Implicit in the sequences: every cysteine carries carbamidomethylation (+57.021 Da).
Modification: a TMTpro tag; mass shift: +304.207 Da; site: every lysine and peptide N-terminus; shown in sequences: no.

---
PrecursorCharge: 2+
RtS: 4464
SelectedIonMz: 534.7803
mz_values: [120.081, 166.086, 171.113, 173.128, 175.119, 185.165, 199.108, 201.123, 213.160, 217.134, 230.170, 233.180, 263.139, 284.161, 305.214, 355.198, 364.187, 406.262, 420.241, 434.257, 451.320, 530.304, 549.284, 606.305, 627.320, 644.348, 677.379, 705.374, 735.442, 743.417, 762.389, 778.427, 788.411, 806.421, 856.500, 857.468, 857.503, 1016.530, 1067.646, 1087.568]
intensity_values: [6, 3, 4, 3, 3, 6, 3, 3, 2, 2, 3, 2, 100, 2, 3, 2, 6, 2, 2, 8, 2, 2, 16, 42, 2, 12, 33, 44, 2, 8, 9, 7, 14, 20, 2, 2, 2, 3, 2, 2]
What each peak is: y1 +F 166.086 | y2 +P 263.139 | y3 +T 364.187 | b1 +E 434.257 | b2 +D 549.284 | b3 +G 606.305 | b4 +V 705.374 | b5 +T 806.421 | b5-H2O 788.411 | a1 406.262 | a4 677.379 | a5 778.427 | int. TP-CO 171.113 | int. VT-CO 173.128 | int. TP 199.108 | int. VT 201.123 | int. GVTP 355.198 | immonium F 120.081 | cleaved tag 305.214
Best match: EDGVTPF, high
Precursor error: +0.1 ppm
Explained intensity: 82%
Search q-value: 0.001
Cleavage: one end was not made by the enzyme
Stretches of unproven order: none

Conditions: Sampled organism(s): Rattus norvegicus. Proteolysis: trypsin. These spectra were measured on Q Exactive HF.